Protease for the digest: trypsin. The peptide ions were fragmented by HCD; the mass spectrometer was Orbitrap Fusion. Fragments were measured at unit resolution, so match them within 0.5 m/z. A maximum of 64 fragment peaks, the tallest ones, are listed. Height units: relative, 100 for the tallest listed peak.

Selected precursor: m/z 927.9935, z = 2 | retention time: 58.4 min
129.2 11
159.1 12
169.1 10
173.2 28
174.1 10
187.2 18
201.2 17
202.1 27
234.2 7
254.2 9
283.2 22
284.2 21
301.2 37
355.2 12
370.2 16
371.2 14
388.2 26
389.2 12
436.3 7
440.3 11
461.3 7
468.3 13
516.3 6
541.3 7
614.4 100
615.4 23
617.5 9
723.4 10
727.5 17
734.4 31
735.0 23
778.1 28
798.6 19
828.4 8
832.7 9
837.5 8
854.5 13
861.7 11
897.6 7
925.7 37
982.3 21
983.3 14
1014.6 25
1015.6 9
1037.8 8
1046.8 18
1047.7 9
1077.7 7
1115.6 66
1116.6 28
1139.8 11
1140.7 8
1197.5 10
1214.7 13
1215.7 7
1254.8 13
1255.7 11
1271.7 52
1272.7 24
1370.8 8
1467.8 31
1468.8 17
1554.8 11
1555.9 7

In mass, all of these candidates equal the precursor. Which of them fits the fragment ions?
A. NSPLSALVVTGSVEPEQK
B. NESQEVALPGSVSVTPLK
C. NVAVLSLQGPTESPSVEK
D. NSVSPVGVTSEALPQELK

NSVSPVGVTSEALPQELK, labeled D. Counting the matched b and y ions gives 2 for A, 0 for B, 1 for C and 16 for D.

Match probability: 99%
Interpreted peaks: 129.2 is y1-H2O, 202.1 is b2, 283.2 is b3-H2O, 301.2 is b3, 370.2 is b4-H2O, 388.2 is b4, 389.2 is y3, 468.3 is b5-NH3, 614.4 is y5, 615.4 is y5 iso1, 723.4 is b8-NH3, 727.5 is y6, 734.4 is y14^2+, 778.1 is y15^2+, 798.6 is y7, 1014.6 is y9, 1015.6 is y9 iso1, 1115.6 is y10, 1116.6 is y10 iso1, 1214.7 is y11, 1215.7 is y11 iso1, 1254.8 is y12-NH3, 1255.7 is y12-NH3 iso1, 1271.7 is y12, 1272.7 is y12 iso1, 1370.8 is y13, 1467.8 is y14, 1468.8 is y14 iso1, 1554.8 is y15, 1555.9 is y15 iso1